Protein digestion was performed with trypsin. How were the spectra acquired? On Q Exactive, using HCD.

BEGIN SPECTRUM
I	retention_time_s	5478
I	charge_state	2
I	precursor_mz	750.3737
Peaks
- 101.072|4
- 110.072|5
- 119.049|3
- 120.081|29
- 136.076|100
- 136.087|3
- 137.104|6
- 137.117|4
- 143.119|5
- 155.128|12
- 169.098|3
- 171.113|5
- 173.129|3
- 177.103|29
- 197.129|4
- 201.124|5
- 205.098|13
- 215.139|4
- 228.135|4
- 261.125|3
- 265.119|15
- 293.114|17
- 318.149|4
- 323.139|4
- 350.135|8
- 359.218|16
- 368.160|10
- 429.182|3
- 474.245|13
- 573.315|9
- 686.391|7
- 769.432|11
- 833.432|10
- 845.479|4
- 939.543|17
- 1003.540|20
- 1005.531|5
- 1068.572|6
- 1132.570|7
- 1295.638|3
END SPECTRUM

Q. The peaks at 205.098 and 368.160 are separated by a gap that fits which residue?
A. Spacing 163.062 -> tyrosine (Y), residue mass 163.063.

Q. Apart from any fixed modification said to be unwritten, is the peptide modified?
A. Yes. To be listed: oxidation on M7 and a heavy SILAC label on K13.

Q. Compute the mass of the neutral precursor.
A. 1498.733 Da; that is (m/z − 1.00728) times 2.

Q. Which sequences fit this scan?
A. GFYEGIM[Oxidation]LVDGFK[Label:13C(6)15N(2)]
Confidence in the match: 99%

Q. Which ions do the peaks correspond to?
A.
  120.081 immonium F
  136.076 immonium Y
  137.117 y(1)-H2O
  143.119 int. GI-CO
  155.128 y(1)
  171.113 int. GI
  177.103 a(2)
  205.098 b(2)
  261.125 int. IM[Oxidation]
  265.119 int. YE-CO
  293.114 int. YE
  318.149 int. GIM[Oxidation]
  350.135 int. YEG
  359.218 y(3)
  368.160 b(3)
  474.245 y(4)
  573.315 y(5)
  686.391 y(6)
  769.432 y(7)-CH4SO
  833.432 y(7)
  939.543 y(9)-CH4SO
  1003.540 y(9)
  1132.570 y(10)
  1295.638 y(11)

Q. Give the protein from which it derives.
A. Leucine--tRNA ligase, cytoplasmic (LARS1, Q9P2J5), residues 471 to 483.

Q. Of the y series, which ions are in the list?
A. y1, y3, y4, y5, y6, y7, y9, y10 and y11.